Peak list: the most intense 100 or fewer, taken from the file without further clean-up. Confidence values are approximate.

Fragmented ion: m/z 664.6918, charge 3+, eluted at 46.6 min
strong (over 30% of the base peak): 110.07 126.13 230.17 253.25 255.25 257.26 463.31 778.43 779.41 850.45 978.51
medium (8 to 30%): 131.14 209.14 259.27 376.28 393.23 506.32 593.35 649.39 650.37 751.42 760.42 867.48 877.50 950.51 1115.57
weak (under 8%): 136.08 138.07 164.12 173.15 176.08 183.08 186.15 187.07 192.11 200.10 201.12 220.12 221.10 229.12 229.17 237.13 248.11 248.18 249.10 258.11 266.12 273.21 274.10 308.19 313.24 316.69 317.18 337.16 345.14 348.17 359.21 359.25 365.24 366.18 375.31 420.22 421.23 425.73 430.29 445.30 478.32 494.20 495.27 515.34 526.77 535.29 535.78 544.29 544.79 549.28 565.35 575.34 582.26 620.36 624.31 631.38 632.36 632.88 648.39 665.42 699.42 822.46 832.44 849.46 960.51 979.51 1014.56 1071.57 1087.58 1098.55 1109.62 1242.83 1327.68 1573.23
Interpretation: (tmt)-YLSGEAQHVEWSK(tmt)
Probability correct: 99%
Mods: a TMT 6/10/11-plex tag on the N-terminus and a TMT 6/10/11-plex tag on K13
Calculated monoisotopic mass: 1991.0518 Da
Precursor mass error: +0.9 ppm
Matched intensity: 71%
Bond coverage: 12 of 12
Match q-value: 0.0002
Precursor neutral mass: 1991.054 Da
Order taken from the database: none
Ion assignments:
| m/z | ion |
|---|---|
| 376.28 | y1 |
| 463.31 | y2 |
| 649.39 | y3 |
| 778.43 | y4 |
| 877.50 | y5 |
| 1014.56 | y6 |
| 393.23 | b1 |
| 506.32 | b2 |
| 593.35 | b3 |
| 650.37 | b4 |
| 779.41 | b5 |
| 850.45 | b6 |
| 978.51 | b7 |
| 1115.57 | b8 |
| 359.25 | y1-NH3 |
| 445.30 | y2-H2O |
| 631.38 | y3-H2O |
| 316.69 | y3-NH3++ |
| 760.42 | y4-H2O |
| 575.34 | b3-H2O |
| 632.36 | b4-H2O |
| 832.44 | b6-H2O |
| 1098.55 | b8-NH3 |
| 549.28 | b8-H2O++ |
| 365.24 | a1 |
| 478.32 | a2 |
| 565.35 | a3 |
| 751.42 | a5 |
| 822.46 | a6 |
| 950.51 | a7 |
| 187.07 | internal GE |
| 200.10 | internal AQ |
| 201.12 | internal LS |
| 209.14 | internal HV-CO |
| 229.12 | internal VE |
| 237.13 | internal HV |
| 258.11 | internal GEA |
| 266.12 | internal QH |
| 274.10 | internal SGE |
| 337.16 | internal AQH |
| 345.14 | internal SGEA |
| 348.17 | internal HVE-H2O |
| 366.18 | internal HVE |
| 110.07 | H immonium |
| 136.08 | Y immonium |
| 230.17 | intact tag |
| 126.13 | reporter ion |
| 131.14 | reporter ion |
| 979.51 | b7 isotope |

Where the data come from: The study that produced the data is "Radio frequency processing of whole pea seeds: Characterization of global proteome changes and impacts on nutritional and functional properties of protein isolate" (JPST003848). The sample was prepared from Lathyrus oleraceus subsp. oleraceus. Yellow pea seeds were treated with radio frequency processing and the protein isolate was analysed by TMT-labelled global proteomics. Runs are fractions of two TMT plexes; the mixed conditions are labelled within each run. The sample: material: seed protein isolate. The peptides result from digestion with trypsin. The experiment used Q Exactive as its mass spectrometer.